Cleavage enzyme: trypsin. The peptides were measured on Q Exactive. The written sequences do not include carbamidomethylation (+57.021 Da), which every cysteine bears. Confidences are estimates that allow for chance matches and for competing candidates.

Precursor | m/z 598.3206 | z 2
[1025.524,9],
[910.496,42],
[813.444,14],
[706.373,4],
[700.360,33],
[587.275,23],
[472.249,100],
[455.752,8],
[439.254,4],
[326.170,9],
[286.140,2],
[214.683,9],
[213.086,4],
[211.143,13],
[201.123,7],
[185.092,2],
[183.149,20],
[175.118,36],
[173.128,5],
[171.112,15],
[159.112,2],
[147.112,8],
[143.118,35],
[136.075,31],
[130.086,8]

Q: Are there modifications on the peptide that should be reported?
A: No.

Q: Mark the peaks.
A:
m/z 472.25: y_4
m/z 910.50: y_8
m/z 175.12: y_1
m/z 143.12: a_2
m/z 700.36: y_6
m/z 587.28: y_5
m/z 183.15: internal-PL-CO
m/z 171.11: b_2
m/z 813.44: y_7
m/z 211.14: internal-PL
m/z 1025.52: y_9
m/z 326.17: internal-DPL
m/z 455.75: y_8^2
m/z 213.09: internal-DP
m/z 706.37: b_7-H2O
m/z 439.25: internal-DPLL
m/z 286.14: b_3
m/z 185.09: internal-DP-CO

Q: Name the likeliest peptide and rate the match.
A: AVDPLLDPAER
Confidence: 99%

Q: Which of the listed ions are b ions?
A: b2 and b3.

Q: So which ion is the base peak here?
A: The peak at m/z 472.249 is the ion y_4, which here means the last 4 residues (PAER), charge 1+.